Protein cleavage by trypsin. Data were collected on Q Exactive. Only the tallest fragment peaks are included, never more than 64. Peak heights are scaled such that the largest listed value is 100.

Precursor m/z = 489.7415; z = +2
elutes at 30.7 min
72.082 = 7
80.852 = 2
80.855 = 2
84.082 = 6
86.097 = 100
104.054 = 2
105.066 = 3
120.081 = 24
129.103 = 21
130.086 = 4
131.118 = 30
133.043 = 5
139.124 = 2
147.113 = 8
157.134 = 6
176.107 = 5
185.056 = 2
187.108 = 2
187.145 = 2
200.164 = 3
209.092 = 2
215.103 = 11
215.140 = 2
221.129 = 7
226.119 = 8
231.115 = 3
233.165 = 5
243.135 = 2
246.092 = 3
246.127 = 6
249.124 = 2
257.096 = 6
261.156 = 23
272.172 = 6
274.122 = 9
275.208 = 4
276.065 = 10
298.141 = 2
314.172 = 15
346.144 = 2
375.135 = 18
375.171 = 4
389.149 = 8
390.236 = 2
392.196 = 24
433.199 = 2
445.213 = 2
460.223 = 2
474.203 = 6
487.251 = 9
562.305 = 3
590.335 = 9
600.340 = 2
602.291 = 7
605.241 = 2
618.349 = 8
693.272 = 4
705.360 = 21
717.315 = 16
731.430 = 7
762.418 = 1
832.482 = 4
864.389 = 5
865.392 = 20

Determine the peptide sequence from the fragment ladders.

Precursor m/z = 489.7415, charge = 2+, neutral mass = 977.468 Da.

Start at 19.018 (water plus a proton) and follow the y series from the C-terminus:
y1 147.113: +128.095 = K
y2 261.156: +114.043 = N
y3 392.196: +131.040 = M
y5 590.335: +198.139 = maybe V + V
y6 705.360: +115.025 = D
y7 865.392: +160.032 = C(+57.02)
Difference between MH+ and the last y ion: 113.08 = L/I

b fragments, read from the N-terminus, starting with one proton (1.007):
b2 274.122: +273.115 = a gap consistent with C(+57.02) + L/I, or S + W
b3 389.149: +115.027 = D

Combined: LC(+57.02)D<gap 198.139>MNK. These steps give only the mass of each gap. I and L are not distinguished.

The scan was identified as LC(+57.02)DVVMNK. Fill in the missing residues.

Gap 198.139 -> VV (198.137)
Whole peptide: calculated 977.467 Da, measured 977.468.

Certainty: confident, 99%
Peak assignments: 147.113: y1; 261.156: y2; 392.196: y3; 590.335: y5; 705.360: y6; 865.392: y7; 433.199: y7(2+); 274.122: b2; 389.149: b3; 129.103: y1-18; 130.086: y1-17; 375.171: y3-17; 246.127: a2; 187.108: internal DV-28; 215.103: internal DV; 231.115: internal VM; 246.092: internal MN; 276.065: internal C(+57.02)D; 314.172: internal DVV; 375.135: internal C(+57.02)DV; 445.213: internal DVVM; 474.203: internal C(+57.02)DVV; 72.082: imm V; 84.082: imm K-17; 86.097: imm L/I; 104.054: imm M; 133.043: imm C(cam)
Another precursor seems to contribute: FTIEVDKK, charge 2, m/z 490.28; its peaks: 249.124: b2; 275.208: y2; 390.236: y3; 618.349: y5; 731.430: y6; 832.482: y7